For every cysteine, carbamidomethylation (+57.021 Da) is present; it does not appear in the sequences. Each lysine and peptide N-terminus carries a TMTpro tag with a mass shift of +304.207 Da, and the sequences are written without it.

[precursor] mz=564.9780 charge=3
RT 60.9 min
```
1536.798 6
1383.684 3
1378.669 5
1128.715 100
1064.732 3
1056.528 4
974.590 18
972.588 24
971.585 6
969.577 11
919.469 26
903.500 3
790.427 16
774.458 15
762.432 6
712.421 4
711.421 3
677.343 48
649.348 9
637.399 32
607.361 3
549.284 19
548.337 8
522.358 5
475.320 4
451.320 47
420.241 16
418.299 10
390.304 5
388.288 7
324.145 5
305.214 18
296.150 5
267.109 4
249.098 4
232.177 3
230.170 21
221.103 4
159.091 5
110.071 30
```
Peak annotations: 110.071 is imm H, 159.091 is imm W, 249.098 is internal EH-18, 267.109 is internal EH, 296.150 is internal HW-28, 305.214 is intact tag, 324.145 is internal HW, 420.241 is b1, 451.320 is y1, 549.284 is b2, 637.399 is y2, 649.348 is a3, 677.343 is b3, 762.432 is a4, 774.458 is y3, 790.427 is b4, 903.500 is y4, 919.469 is b5, 1056.528 is b6
Suggested sequence: DEQIEHWK
Match probability: 99%
Mods: only the fixed ones
Calculated mass: 1691.9128 Da
Precursor mass error: -0.4 ppm
Matched intensity: 55%
Protein: Lysine-specific histone demethylase 1A (Kdm1a, Q6ZQ88)
Taxon: Mus musculus

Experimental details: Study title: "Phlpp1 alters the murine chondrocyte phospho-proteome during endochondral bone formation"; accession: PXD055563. The sample was taken from Mus musculus. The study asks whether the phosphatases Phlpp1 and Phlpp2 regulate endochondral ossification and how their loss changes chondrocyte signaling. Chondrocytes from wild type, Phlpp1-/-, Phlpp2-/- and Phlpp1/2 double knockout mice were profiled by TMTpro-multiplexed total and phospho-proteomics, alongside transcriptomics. Recorded for this sample: material: chondrocytes; extract: total protein (unenriched); fraction: 07. Protease used: trypsin. What were the spectra measured on? Orbitrap Fusion Lumos.